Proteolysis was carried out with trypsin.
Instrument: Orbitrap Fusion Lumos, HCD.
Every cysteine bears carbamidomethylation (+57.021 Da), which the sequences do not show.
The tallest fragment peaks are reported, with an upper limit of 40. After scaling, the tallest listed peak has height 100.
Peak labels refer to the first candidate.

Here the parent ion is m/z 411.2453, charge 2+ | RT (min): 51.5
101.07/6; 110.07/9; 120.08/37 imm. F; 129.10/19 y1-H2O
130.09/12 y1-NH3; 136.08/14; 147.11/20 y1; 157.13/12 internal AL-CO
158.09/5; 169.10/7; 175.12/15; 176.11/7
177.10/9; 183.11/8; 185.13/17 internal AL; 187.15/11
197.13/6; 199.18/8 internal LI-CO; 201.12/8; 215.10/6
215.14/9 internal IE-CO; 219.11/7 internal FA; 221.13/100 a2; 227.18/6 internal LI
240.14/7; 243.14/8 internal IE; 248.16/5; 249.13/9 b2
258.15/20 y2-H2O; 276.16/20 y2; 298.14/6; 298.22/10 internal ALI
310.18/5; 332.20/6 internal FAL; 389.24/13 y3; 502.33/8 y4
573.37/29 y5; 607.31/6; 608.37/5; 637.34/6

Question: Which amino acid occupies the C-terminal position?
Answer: Lysine (K)

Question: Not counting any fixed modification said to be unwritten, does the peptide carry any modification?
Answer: No reportable modification.

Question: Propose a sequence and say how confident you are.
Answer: TFALIEK
Estimated probability: 0.98

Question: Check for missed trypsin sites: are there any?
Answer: No site was missed.